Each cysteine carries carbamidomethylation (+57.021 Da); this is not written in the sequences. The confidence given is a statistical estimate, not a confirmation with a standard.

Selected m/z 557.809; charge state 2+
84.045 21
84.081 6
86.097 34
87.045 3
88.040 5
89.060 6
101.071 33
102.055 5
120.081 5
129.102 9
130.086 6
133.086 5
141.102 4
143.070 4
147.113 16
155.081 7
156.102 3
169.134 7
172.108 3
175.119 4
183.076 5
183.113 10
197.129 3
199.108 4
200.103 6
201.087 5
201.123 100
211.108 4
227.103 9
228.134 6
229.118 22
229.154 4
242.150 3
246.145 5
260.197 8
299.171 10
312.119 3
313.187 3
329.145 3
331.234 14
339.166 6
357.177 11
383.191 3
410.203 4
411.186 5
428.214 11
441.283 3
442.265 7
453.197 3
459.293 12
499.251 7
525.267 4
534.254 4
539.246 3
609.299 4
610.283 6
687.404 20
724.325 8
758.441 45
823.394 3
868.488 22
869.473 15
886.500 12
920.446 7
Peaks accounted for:
147.113: y1
260.197: y2
331.234: y3
459.293: y4
687.404: y6
758.441: y7
886.500: y8
229.118: b2
357.177: b3
428.214: b4
129.102: y1-H2O
130.086: y1-NH3
441.283: y4-H2O
442.265: y4-NH3
868.488: y8-H2O
869.473: y8-NH3
211.108: b2-H2O
339.166: b3-H2O
410.203: b4-H2O
411.186: b4-NH3
539.246: b5-H2O
88.040: a1
201.123: a2
172.108: int(QA-CO)
183.076: int(AE-H2O)
200.103: int(QA)
201.087: int(AE)
228.134: int(VQ)
242.150: int(LQ)
299.171: int(VQA)
313.187: int(LQA)
329.145: int(QAE)
84.045: imm(E-H2O)
84.081: imm(K-NH3)
86.097: imm(L/I)
101.071: imm(Q)
102.055: imm(E)
Candidates, best first: {"DLQAEVQALK": "99%"}
Chemical formula: C48H83N13O17 | Explained intensity: 79% | Cleavages seen: 7 of 9 | Species: Mus musculus

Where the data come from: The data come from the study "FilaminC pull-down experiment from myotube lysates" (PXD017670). Organisms in this study: Homo sapiens and Mus musculus. Sample conditions: strain: C2 myotubes; material: myotube lysate pull-down eluate (gel band). Enzymatic digestion was performed using trypsin. Measured on Q Exactive. Multiply charged fragments may be listed at their singly charged m/z, since the data were charge-deconvoluted.